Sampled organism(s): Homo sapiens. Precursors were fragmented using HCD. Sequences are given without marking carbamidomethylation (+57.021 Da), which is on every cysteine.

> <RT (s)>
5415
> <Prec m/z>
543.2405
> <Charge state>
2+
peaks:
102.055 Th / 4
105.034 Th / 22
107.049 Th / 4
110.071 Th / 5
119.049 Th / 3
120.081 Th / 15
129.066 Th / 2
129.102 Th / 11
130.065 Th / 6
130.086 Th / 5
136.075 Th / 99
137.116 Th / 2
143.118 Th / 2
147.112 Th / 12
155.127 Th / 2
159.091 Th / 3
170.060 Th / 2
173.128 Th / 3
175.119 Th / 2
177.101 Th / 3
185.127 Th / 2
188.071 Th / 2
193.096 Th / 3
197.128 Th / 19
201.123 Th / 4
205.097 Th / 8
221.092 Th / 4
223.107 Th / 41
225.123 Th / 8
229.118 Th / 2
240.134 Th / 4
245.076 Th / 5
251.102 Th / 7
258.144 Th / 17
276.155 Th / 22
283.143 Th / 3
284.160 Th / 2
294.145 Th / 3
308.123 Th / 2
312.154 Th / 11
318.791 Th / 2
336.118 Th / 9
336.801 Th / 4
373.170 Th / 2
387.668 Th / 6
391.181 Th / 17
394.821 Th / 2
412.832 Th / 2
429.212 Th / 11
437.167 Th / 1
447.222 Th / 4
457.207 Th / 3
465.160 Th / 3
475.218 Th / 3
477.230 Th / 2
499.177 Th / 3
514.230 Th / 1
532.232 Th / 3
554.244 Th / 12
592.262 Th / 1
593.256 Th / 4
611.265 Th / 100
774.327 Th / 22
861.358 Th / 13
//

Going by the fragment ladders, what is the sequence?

With m/z 543.2405 and charge 2+, the precursor has a neutral mass of 1084.466 Da.

The y-ion series, read from the C-terminus, with a start of 19.018 (water plus a proton):
y1 147.112: +128.094 = K
y2 276.155: +129.043 = E
y3 391.181: +115.026 = D
y4 554.244: +163.063 = Y
y5 611.265: +57.021 = G
y6 774.327: +163.062 = Y
y7 861.358: +87.031 = S
Last y -> MH+ (whole peptide): 224.12 = a gap, not read here

Starting from a proton (1.007), the b series reads from the N-terminus:
b 225.123: +224.116 = a gap, not read here
b 312.154: +87.031 = S
b 475.218: +163.064 = Y

These steps get as far as <224.116>SYGYDEK, leaving the gaps open.

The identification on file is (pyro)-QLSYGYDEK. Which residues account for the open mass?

224.116: (pyro)-QL, 224.116 by calculation
Whole peptide: calculated 1084.471 Da, measured 1084.466.

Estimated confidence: confident
Peak labels: 102.055 -> immonium E, 129.102 -> y1-H2O, 130.086 -> y1-NH3, 136.075 -> immonium Y, 147.112 -> y1, 173.128 -> LS-CO internal, 193.096 -> YG-CO internal, 197.128 -> a2, 201.123 -> LS internal, 221.092 -> YG internal, 223.107 -> SY-CO internal, 225.123 -> b2, 245.076 -> DE internal, 251.102 -> SY internal, 258.144 -> y2-H2O, 276.155 -> y2, 284.160 -> a3, 294.145 -> b3-H2O, 308.123 -> SYG internal, 312.154 -> b3, 336.118 -> GYD internal, 373.170 -> y3-H2O, 387.668 -> y6 2+, 391.181 -> y3, 447.222 -> a4, 457.207 -> b4-H2O, 465.160 -> GYDE internal, 475.218 -> b4, 499.177 -> YGYD internal, 514.230 -> b5-H2O, 554.244 -> y4, 593.256 -> y5-H2O, 611.265 -> y5, 774.327 -> y6, 861.358 -> y7